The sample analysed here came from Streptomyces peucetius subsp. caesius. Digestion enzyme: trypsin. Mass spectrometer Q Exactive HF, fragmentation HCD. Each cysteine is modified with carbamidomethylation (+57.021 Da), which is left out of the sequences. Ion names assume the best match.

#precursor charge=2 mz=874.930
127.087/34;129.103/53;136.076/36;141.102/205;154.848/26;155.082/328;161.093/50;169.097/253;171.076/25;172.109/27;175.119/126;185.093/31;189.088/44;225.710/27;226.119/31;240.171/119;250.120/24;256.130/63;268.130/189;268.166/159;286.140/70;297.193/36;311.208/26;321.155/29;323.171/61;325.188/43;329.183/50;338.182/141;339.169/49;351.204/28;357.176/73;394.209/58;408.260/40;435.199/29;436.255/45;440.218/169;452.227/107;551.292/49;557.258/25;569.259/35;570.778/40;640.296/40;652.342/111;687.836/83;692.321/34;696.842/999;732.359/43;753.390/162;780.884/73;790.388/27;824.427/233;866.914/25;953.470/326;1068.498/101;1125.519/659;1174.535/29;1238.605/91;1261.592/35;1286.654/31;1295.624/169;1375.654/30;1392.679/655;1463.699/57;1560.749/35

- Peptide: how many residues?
  Residues: 17.

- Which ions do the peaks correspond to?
  696.842  y13(2+)
1125.519  y10
1392.679  y13
155.082  int. PG
953.470  y8
169.097  int. PA
824.427  y7
141.102  int. PA-CO
268.130  b3-H2O
440.218  int. PGIGD
1295.624  y12
753.390  y6
268.166  int. PGI
338.182  y2
175.119  y1
652.342  y5
452.227  y3
1068.498  y9
1238.605  y11
687.836  y13-H2O(2+)
780.884  y15(2+)
357.176  b4
286.140  b3
256.130  int. SPA
323.171  int. PAPG
329.183  a4
161.093  a2
339.169  b4-H2O
551.292  y4
436.255  int. PAPGI
189.088  b2
732.359  y14(2+)
325.188  int. PGIG
136.076  immonium Y
569.259  int. PGIGDE
127.087  int. PG-CO
226.119  int. APG
185.093  int. SP
1375.654  y13-NH3
321.155  y2-NH3
435.199  y3-NH3
171.076  b2-H2O

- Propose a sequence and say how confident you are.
  TSPAPGIGDEATTVNYR - confident, 99%

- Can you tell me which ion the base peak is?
  The peak at m/z 696.842 is assigned to y13(2+), which represents the last 13 residues (PGIGDEATTVNYR), charge 2+.

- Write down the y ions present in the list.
  y1, y2, y3, y4, y5, y6, y7, y8, y9, y10, y11, y12, y13, y14 and y15.

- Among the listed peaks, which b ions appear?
  b2, b3 and b4.